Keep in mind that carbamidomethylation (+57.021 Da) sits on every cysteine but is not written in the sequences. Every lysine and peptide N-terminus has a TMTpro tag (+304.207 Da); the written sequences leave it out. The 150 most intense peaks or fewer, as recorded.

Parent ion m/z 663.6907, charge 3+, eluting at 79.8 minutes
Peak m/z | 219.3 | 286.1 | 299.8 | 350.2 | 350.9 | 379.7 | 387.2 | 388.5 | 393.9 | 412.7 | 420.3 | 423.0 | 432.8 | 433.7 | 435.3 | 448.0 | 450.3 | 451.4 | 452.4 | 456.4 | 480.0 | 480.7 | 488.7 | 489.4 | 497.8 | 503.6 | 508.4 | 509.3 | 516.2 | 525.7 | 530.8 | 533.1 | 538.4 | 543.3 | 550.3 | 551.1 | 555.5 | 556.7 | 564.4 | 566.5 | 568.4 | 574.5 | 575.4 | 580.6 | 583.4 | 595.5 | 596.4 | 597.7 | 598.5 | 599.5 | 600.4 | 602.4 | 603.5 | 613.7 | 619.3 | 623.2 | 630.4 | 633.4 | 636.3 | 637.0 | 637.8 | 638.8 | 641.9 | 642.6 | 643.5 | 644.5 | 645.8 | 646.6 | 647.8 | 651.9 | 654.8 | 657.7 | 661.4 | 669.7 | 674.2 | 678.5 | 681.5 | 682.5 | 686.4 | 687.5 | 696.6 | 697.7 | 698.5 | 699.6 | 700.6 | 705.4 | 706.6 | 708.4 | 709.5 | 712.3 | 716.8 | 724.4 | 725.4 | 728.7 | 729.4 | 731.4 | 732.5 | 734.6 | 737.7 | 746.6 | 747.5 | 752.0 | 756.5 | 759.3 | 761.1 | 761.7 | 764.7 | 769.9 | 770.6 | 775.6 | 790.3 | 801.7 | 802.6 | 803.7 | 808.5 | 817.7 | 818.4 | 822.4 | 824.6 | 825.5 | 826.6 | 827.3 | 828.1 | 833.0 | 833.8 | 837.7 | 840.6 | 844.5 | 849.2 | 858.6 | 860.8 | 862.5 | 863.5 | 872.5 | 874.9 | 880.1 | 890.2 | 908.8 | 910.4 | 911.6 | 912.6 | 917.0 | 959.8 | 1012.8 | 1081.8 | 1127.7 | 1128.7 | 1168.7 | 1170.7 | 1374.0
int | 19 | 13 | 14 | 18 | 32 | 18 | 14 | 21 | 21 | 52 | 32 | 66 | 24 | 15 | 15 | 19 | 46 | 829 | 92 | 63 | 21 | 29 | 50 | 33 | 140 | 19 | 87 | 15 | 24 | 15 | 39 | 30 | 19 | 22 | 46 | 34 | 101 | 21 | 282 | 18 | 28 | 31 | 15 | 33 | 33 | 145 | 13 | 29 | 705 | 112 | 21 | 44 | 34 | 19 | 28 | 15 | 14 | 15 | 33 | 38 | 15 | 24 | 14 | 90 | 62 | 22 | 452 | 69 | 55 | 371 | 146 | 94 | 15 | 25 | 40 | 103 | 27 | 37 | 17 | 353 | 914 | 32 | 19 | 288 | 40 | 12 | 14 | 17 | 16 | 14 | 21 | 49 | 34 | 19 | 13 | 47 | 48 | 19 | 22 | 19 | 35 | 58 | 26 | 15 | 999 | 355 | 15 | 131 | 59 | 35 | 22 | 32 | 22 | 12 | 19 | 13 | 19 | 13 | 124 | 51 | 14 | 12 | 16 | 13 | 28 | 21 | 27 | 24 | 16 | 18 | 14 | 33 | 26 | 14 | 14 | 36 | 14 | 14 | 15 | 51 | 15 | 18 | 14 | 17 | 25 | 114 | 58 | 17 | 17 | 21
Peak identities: {"451.4": "y1+", "598.5": "y2+", "699.6": "y3+", "862.5": "y4+", "489.4": "y5++", "583.4": "y7++", "420.3": "b1+", "824.6": "b4+", "911.6": "b5+", "456.4": "b5++", "1127.7": "b7+", "564.4": "b7++", "645.8": "b8++", "696.6": "b9++", "769.9": "b10++", "681.5": "y3-H2O+", "682.5": "y3-NH3+", "497.8": "b6-H2O++", "555.5": "b7-H2O++", "687.5": "b9-H2O++", "761.1": "b10-H2O++", "452.4": "y1+ isotope", "599.5": "y2+ isotope", "700.6": "y3+ isotope", "825.5": "b4+ isotope", "912.6": "b5+ isotope", "1128.7": "b7+ isotope"}
Possible peptides: {"DLQYSTDYTFK": 0.99}
Mods: only the fixed ones
Theoretical neutral mass: 1988.0388 Da
Precursor mass error: +5.8 ppm
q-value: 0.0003
Source protein: Receptor-type tyrosine-protein phosphatase C (PTPRC, P08575)
Taxon: Homo sapiens
Order not fixed by the main ion series: L2-Y4

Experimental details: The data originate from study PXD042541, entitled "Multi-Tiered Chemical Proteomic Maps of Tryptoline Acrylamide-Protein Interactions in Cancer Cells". In terms of species, the sample is from Homo sapiens. Protein cleavage by trypsin. The fragmentation method was CID. Expect fragment mass errors of up to 0.5 m/z.